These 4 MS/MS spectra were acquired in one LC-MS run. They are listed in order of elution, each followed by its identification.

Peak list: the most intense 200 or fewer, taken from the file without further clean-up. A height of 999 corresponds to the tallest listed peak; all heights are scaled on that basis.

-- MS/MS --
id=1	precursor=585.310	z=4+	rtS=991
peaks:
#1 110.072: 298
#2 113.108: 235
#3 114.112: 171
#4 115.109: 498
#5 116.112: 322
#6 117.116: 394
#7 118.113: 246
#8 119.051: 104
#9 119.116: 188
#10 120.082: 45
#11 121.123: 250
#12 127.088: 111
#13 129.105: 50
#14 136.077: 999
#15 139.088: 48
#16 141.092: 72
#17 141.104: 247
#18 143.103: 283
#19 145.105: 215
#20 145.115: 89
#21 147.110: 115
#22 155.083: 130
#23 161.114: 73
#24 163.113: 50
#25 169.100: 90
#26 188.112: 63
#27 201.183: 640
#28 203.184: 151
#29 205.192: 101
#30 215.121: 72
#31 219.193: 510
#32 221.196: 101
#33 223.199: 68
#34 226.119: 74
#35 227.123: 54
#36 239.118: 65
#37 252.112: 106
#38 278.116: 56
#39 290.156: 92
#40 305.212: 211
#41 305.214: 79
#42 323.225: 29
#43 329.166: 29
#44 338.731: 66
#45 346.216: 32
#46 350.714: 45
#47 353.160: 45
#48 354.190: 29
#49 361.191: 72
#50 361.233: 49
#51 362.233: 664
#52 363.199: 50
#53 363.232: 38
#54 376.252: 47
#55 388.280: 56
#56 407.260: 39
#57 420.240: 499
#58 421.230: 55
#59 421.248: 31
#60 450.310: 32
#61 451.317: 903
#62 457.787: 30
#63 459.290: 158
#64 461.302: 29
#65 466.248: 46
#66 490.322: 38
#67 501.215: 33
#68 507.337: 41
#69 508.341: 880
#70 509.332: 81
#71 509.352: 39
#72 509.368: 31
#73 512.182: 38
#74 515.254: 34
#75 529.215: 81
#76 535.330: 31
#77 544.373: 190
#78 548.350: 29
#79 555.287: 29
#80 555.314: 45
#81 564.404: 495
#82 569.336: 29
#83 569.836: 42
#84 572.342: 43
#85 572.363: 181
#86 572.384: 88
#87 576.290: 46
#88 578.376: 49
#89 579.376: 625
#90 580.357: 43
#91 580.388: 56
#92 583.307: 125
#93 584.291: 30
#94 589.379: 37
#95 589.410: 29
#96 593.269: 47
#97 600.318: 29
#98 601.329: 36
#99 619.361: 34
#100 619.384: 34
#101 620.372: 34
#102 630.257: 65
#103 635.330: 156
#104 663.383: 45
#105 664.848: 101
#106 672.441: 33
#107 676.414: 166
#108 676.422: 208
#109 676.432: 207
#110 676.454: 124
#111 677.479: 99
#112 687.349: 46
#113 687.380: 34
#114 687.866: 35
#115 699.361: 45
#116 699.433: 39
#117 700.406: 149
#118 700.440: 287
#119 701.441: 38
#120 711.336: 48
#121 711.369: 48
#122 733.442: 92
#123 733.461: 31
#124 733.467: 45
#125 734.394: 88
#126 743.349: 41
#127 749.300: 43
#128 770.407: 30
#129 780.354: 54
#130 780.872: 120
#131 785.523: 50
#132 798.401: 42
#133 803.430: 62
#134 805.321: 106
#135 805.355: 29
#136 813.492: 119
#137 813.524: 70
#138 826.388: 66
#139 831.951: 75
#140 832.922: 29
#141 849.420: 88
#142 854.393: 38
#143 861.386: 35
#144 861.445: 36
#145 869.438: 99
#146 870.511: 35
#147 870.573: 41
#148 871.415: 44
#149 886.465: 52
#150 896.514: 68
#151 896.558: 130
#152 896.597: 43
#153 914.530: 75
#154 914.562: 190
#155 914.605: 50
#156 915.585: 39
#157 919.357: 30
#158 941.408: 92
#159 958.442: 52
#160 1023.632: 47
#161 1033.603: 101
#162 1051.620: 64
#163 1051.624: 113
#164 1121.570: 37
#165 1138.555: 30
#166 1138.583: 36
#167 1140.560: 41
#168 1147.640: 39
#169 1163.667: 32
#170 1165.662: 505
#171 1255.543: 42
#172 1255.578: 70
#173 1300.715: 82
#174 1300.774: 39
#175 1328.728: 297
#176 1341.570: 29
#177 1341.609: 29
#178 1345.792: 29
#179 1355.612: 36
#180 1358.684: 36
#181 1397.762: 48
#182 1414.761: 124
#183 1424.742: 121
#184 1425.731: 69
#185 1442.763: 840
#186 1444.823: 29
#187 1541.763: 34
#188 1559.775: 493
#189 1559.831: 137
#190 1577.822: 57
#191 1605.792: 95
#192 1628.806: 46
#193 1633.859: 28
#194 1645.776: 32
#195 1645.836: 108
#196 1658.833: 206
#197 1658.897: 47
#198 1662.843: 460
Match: [iTRAQ8plex]-GPIQLTHNYNYGPAGK[iTRAQ8plex], very high
Mods: an iTRAQ 8-plex tag on the N-terminus and an iTRAQ 8-plex tag on K16
Theoretical neutral mass: 2337.2691 Da
Order not shown by the fragments: none
Fragment assignments: 451.317 = y1 | 508.341 = y2 | 579.376 = y3 | 676.432 = y4 | 733.442 = y5 | 896.514 = y6 | 1424.742 = y10 | 362.233 = b1 | 459.290 = b2 | 572.363 = b3 | 700.440 = b4 | 813.524 = b5 | 914.562 = b6 | 1051.620 = b7 | 1165.662 = b8 | 1328.728 = b9 | 1442.763 = b10 | 803.430 = b11²⁺ | 1662.843 = b12 | 896.558 = b6-H2O | 1033.603 = b7-H2O | 1147.640 = b8-H2O | 1645.836 = b12-NH3 | 544.373 = a3 | 785.523 = a5 | 1023.632 = a7 | 127.088 = GP-CO internal | 155.083 = GP internal | 226.119 = GPA internal | 278.116 = NY internal | 353.160 = THN internal | 529.215 = HNYN internal | 110.072 = imm H | 136.077 = imm Y | 305.212 = whole tag | 113.108 = tag reporter | 114.112 = tag reporter | 115.109 = tag reporter | 116.112 = tag reporter | 117.116 = tag reporter | 118.113 = tag reporter | 119.116 = tag reporter | 701.441 = b4 iso1

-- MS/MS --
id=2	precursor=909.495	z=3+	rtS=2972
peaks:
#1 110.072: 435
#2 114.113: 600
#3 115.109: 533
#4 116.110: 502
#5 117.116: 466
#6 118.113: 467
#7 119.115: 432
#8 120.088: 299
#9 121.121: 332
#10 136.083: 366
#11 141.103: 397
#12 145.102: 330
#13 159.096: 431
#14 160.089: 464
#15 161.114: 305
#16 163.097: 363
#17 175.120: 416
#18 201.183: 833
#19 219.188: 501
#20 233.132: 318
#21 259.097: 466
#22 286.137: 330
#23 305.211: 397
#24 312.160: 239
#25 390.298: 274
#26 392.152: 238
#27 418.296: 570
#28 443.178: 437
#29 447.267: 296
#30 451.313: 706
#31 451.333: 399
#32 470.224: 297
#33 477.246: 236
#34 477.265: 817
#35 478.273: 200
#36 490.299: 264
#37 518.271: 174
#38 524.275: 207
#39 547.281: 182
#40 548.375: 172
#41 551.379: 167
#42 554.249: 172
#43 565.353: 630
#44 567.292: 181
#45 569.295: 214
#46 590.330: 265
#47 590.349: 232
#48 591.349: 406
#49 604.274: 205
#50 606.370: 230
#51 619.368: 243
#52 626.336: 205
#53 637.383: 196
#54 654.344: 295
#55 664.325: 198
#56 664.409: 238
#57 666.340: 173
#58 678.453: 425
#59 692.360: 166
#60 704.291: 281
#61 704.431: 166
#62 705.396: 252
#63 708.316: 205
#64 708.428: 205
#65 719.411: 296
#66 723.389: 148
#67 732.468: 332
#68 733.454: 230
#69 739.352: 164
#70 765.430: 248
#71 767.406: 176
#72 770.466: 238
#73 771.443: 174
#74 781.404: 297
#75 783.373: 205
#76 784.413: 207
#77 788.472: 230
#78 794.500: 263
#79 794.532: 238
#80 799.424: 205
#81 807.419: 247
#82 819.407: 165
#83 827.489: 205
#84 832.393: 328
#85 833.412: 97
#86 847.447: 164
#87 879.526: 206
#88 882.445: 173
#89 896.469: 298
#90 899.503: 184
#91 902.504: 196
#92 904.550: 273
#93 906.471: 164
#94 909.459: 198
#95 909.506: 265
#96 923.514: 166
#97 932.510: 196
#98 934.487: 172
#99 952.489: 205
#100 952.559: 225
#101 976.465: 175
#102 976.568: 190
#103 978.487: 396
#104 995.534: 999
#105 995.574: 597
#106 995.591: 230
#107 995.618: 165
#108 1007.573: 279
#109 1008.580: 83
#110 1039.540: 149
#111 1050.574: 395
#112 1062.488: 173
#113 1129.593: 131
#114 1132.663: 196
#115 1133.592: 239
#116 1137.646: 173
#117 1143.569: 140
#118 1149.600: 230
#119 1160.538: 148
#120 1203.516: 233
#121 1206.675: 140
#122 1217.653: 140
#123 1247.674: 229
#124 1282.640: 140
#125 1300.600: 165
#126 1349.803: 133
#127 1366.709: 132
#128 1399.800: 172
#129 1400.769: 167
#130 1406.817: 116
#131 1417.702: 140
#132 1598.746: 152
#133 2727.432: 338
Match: [iTRAQ8plex]-LFLPEEEFGLDHPAANPLISGR, high
Mods: an iTRAQ 8-plex tag on the N-terminus
Theoretical neutral mass: 2725.4382 Da
Order not shown by the fragments: F2-L3, E7-G9, D11-H12, P13-A14, A15-I19, S20-G21
Fragment assignments: 175.120 = y1 | 160.089 = y3²⁺ | 827.489 = y8 | 995.574 = y10 | 1247.674 = y12 | 847.447 = y16²⁺ | 976.465 = y18²⁺ | 418.296 = b1 | 678.453 = b3 | 904.550 = b5 | 1366.709 = b9 | 390.298 = a1 | 110.072 = imm H | 114.113 = tag reporter | 115.109 = tag reporter | 116.110 = tag reporter | 117.116 = tag reporter | 118.113 = tag reporter | 119.115 = tag reporter | 121.121 = tag reporter

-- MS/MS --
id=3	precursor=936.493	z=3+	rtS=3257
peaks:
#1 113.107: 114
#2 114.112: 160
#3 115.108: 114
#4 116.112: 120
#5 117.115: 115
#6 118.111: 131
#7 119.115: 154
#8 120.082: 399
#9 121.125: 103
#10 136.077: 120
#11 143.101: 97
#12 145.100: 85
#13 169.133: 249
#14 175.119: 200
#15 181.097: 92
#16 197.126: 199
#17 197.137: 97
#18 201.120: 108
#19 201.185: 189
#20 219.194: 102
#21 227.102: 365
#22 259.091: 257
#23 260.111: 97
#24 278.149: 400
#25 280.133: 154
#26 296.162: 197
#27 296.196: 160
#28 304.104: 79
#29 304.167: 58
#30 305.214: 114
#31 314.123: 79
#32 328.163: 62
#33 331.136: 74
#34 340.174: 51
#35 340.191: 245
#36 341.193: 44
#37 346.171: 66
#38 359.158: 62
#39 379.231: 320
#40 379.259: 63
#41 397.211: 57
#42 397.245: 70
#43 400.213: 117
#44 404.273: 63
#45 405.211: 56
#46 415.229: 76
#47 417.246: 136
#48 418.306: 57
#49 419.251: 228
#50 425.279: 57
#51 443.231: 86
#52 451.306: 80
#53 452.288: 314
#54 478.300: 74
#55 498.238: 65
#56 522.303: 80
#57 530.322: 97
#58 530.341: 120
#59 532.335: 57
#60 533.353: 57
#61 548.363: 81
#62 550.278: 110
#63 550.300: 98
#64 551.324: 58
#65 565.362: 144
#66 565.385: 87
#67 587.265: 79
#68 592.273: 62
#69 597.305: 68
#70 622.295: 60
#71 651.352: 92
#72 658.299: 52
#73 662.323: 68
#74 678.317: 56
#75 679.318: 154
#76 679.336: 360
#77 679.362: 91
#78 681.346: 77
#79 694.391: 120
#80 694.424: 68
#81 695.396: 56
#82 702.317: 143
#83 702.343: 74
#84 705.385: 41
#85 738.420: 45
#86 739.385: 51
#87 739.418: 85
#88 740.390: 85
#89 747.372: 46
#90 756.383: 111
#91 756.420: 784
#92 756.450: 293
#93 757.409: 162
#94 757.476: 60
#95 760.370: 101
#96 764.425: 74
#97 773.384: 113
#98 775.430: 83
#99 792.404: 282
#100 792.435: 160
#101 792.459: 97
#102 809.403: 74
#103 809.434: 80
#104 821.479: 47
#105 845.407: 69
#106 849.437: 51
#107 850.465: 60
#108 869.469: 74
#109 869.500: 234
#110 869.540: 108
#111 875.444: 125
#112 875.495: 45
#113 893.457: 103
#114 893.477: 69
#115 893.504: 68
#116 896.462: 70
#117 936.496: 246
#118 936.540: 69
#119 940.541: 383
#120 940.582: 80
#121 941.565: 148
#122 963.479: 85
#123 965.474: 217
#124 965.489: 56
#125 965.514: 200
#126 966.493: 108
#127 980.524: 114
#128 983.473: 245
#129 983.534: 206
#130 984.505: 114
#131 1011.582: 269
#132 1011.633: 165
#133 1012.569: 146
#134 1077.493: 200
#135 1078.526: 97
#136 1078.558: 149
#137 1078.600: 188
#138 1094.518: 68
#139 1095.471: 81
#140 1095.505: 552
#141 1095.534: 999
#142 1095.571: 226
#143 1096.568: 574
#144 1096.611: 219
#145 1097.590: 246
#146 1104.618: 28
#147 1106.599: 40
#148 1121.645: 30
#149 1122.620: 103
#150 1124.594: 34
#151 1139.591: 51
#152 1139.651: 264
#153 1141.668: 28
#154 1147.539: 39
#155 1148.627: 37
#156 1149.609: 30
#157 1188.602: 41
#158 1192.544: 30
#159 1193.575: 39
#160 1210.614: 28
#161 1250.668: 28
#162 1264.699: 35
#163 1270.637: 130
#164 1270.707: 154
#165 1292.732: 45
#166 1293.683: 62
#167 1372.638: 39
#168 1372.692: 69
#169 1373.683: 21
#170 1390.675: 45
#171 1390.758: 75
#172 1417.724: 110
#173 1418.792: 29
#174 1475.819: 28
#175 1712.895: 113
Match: [iTRAQ8plex]-NMEITSDPPTFMQAAIPEILER, very high
Mods: an iTRAQ 8-plex tag on the N-terminus
Theoretical neutral mass: 2806.4188 Da
Order not shown by the fragments: S6-D7, P8-T10, P17-E18, L20-E21
Fragment assignments: 175.119 = y1 | 417.246 = y3 | 530.322 = y4 | 756.420 = y6 | 869.500 = y7 | 940.541 = y8 | 1011.582 = y9 | 1139.651 = y10 | 1270.707 = y11 | 1417.724 = y12 | 1712.895 = y15 | 419.251 = b1 | 550.300 = b2 | 679.336 = b3 | 792.435 = b4 | 893.457 = b5 | 1095.534 = b7 | 1390.675 = b10 | 400.213 = y3-NH3 | 738.420 = y6-H2O | 739.385 = y6-NH3 | 1121.645 = y10-H2O | 1122.620 = y10-NH3 | 662.323 = b3-NH3 | 875.444 = b5-H2O | 963.479 = b6-NH3 | 1077.493 = b7-H2O | 1372.692 = b10-H2O | 522.303 = a2 | 651.352 = a3 | 764.425 = a4 | 278.149 = PPT-H2O internal | 296.162 = PPT internal | 113.107 = tag reporter | 114.112 = tag reporter | 115.108 = tag reporter | 116.112 = tag reporter | 117.115 = tag reporter | 118.111 = tag reporter | 119.115 = tag reporter

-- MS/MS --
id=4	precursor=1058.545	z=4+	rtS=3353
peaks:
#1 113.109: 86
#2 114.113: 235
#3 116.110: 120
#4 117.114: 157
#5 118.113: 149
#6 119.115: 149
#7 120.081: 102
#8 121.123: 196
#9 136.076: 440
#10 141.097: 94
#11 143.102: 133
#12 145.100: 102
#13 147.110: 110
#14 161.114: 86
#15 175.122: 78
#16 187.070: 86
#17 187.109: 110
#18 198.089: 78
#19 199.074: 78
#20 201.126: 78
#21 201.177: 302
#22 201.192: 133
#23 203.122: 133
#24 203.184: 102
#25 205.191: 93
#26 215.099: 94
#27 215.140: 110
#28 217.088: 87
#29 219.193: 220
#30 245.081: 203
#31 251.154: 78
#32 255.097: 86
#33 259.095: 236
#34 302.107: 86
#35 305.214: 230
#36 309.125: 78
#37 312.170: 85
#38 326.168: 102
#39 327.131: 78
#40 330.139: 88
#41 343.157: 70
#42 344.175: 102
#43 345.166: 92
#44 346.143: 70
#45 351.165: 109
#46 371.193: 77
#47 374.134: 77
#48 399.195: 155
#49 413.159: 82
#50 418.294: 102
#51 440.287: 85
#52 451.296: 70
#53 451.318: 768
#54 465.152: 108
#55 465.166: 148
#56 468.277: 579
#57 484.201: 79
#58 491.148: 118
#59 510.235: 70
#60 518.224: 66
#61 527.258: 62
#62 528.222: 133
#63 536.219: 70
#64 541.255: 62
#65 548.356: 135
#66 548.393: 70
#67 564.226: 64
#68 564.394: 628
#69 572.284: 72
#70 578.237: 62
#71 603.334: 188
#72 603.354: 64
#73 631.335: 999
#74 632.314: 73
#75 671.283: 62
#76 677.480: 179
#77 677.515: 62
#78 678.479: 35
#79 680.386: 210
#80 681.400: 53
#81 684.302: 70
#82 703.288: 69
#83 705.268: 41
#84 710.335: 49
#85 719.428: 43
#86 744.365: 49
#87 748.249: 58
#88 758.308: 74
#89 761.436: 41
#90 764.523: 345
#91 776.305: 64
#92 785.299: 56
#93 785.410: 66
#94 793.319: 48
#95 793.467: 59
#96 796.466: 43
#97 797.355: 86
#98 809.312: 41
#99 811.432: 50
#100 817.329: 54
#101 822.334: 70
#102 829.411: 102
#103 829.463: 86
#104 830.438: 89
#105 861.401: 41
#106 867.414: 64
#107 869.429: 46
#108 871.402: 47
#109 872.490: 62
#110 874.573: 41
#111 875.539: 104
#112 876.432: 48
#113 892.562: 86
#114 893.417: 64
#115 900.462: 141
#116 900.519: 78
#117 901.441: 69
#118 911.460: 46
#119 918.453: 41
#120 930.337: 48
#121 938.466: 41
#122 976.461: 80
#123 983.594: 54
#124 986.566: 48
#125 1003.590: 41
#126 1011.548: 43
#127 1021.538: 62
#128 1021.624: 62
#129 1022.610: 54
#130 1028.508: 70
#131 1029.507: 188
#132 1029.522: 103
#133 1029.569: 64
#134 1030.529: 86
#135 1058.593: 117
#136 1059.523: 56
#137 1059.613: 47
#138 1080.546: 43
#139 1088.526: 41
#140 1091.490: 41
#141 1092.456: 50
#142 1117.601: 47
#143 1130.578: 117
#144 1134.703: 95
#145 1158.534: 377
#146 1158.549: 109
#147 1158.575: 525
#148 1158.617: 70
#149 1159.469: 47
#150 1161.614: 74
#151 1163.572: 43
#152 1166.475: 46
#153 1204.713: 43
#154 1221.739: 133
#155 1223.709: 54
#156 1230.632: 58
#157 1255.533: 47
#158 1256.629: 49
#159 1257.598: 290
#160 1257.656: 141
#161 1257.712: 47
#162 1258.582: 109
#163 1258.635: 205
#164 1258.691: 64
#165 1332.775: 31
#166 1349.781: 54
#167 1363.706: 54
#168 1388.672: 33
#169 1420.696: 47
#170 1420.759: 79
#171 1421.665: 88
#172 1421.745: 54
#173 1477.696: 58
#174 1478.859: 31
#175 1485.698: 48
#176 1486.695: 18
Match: [iTRAQ8plex]-YYPTAEEVYGEDVETLVMDEDEQSLEQSIIK[iTRAQ8plex], high
Mods: an iTRAQ 8-plex tag on the N-terminus and an iTRAQ 8-plex tag on K31
Theoretical neutral mass: 4230.0551 Da
Order not shown by the fragments: P3-A5, V8-Y9, E11-D21
Fragment assignments: 451.318 = y1 | 564.394 = y2 | 677.480 = y3 | 764.523 = y4 | 892.562 = y5 | 1021.624 = y6 | 1134.703 = y7 | 1221.739 = y8 | 1349.781 = y9 | 1478.859 = y10 | 468.277 = b1 | 631.335 = b2 | 900.462 = b5 | 1029.522 = b6 | 1158.575 = b7 | 1420.696 = b9 | 1477.696 = b10 | 874.573 = y5-H2O | 875.539 = y5-NH3 | 1003.590 = y6-H2O | 1204.713 = y8-NH3 | 1332.775 = y9-NH3 | 976.461 = y14-NH3²⁺ | 811.432 = b4-H2O | 440.287 = a1 | 603.354 = a2 | 346.143 = VMD internal | 371.193 = LEQ internal | 491.148 = MDED internal | 136.076 = imm Y | 305.214 = whole tag | 113.109 = tag reporter | 114.113 = tag reporter | 116.110 = tag reporter | 117.114 = tag reporter | 118.113 = tag reporter | 119.115 = tag reporter | 678.479 = y3 iso1 | 1030.529 = b6 iso1

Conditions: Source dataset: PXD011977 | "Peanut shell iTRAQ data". Sample species: Arachis hypogaea. Sample conditions: run type: fraction series; material: shell; extract: high-pH reversed-phase peptide fraction; itraq channels: mixed treatment conditions. Protein cleavage by trypsin. Mass spectrometer: TripleTOF 5600.